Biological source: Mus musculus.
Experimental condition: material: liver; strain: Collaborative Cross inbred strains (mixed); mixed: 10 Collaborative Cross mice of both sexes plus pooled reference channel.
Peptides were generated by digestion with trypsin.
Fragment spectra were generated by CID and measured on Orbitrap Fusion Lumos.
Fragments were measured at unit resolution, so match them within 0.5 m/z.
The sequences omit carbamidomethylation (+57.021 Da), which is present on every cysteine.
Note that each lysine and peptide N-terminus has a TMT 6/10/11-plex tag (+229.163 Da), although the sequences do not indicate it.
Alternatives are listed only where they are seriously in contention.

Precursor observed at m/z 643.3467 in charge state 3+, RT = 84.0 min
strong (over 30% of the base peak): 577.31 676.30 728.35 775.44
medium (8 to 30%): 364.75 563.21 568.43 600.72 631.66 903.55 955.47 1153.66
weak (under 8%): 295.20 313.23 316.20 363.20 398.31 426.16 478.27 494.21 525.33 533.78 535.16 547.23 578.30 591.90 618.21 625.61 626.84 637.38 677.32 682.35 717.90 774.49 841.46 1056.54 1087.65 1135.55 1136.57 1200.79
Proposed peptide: FADIVPTNLPHMTSR (99%)
Chemical formula: C83[13C]4H139N22[15N]O24S
Calculated monoisotopic mass: 1927.0189 Da
Intensity explained: 84%
Bonds covered: 10 of 14
Source protein: Cytochrome P450 2D26 (Cyp2d26, Q8CIM7)
Protein positions: 369-383
Measured neutral mass: 1927.018 Da
Stretches of unproven order: F1-D3, T13-R15
Fragment assignments: 316.20 y5^2 | 363.20 y3 | 364.75 y6^2 | 494.21 y4 | 563.21 b3 | 568.43 y10-18^2 | 577.31 y10^2 | 591.90 b9-18^2 | 600.72 b9^2 | 626.84 y11^2 | 676.30 b4 | 677.32 b4+i | 717.90 b11^2 | 728.35 y6 | 774.49 b12-18^2 | 775.44 b5 | 841.46 y7 | 955.47 y8 | 1056.54 y9 | 1087.65 b8 | 1135.55 y10-18 | 1136.57 y10-17 | 1153.66 y10 | 1200.79 b9